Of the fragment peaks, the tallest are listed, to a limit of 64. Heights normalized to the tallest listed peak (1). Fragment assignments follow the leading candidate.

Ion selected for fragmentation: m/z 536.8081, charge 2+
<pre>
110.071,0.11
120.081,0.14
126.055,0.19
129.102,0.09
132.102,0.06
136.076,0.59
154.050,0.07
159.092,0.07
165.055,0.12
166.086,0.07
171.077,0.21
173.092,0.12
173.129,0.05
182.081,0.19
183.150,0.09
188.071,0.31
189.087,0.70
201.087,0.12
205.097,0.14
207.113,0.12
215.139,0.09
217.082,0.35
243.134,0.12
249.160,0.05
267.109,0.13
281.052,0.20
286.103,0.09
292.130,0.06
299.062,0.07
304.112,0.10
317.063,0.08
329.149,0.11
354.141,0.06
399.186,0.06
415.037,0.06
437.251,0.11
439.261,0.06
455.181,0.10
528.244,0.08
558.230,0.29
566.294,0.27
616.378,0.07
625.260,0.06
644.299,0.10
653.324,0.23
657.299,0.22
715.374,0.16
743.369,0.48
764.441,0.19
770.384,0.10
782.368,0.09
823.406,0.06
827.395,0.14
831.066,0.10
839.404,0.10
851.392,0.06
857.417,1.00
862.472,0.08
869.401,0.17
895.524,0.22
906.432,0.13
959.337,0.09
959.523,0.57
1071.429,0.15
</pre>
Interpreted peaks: 132.102 y1, 183.150 a2, 215.139 y2-CH4SO, 862.472 y7, 895.524 y8-CH4SO, 959.523 y8
Peptide: IPIKNVEM[Oxidation]L
How sure: highly likely, 90%
Monoisotopic mass: 1071.5998 Da
Explained intensity: 10%
Bond coverage: 3 of 8
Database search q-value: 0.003
Source protein: Hephaestin (HEPH, Q9BQS7)
Position in protein: 1100-1108
Taxon: Homo sapiens
Likely co-fragmented peptide: SESLVHESW/2 at m/z 537.25, with 205.097 y1, 217.082 b2, 292.130 y2, 304.112 b3, 558.230 y4, 653.324 b6, 657.299 y5, 770.384 y6, 782.368 b7, 857.417 y7, 869.401 b8

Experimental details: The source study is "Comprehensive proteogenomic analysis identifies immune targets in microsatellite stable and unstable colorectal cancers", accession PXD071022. The sample was prepared from Homo sapiens. Experimental condition: material: primary tumor tissue (rectum); clinical group: rectum adenocarcinoma; extract: HLA class I peptides (W6/32 immunoprecipitation). Measurement was carried out with no protease digestion. Instrument = Orbitrap Ascend.